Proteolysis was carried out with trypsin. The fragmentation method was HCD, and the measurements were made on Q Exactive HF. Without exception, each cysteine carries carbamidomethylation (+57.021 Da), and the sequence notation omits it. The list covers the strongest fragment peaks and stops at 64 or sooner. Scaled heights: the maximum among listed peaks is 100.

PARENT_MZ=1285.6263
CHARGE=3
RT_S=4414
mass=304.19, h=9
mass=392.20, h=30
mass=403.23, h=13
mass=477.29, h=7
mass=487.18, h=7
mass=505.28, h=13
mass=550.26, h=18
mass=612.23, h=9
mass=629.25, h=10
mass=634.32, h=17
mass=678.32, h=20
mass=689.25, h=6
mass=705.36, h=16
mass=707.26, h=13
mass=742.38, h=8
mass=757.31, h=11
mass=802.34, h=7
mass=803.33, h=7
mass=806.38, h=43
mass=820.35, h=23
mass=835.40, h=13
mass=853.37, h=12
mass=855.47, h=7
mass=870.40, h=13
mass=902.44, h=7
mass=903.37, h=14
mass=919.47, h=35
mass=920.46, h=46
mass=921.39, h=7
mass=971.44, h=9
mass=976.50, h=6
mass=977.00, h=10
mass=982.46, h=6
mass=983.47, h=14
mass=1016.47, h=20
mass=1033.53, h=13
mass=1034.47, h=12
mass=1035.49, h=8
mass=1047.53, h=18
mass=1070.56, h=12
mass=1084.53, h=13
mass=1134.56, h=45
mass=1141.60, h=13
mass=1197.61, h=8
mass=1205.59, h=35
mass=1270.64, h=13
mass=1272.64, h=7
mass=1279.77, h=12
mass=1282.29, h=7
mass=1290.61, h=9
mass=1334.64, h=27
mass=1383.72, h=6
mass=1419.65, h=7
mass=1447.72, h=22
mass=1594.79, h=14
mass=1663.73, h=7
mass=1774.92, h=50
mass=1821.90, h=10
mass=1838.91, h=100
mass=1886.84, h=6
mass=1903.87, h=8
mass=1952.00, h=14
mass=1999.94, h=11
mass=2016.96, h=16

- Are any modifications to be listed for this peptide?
  Yes; oxidation on M30.

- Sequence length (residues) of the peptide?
  Residues: 33.

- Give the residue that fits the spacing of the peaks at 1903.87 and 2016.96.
  The interval measures 113.09 and matches leucine or isoleucine (L/I), residue mass 113.08.

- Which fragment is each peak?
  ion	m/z
int PFF	392.20
y3	403.23
b5	487.18
int IPFF	505.28
y4	550.26
int PFFLE	634.32
y5	678.32
b7-H2O	689.25
int PFFLEA	705.36
b7	707.26
y6-CH4SO	742.38
b8-H2O	802.34
b8-NH3	803.33
y6	806.38
b8	820.35
y7-CH4SO	855.47
y7-NH3	902.44
y7	919.47
y16^2	976.50
y16^2 M+1	977.00
b10-H2O	1016.47
y8	1047.53
y9-CH4SO	1070.56
y9	1134.56
y10-CH4SO	1141.60
y10	1205.59
y11-CH4SO	1270.64
b12	1290.61
y11	1334.64
y12-CH4SO	1383.72
b13	1419.65
y12	1447.72
y13	1594.79
y15-CH4SO	1774.92
y15-NH3	1821.90
y15	1838.91
b17-NH3	1886.84
b17	1903.87
y16	1952.00
b18-NH3	1999.94
b18	2016.96

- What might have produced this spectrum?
  GGEDQGYLTIQQENEQIIPFFLEASQIQQM[Oxidation]VER
ID confidence: 99%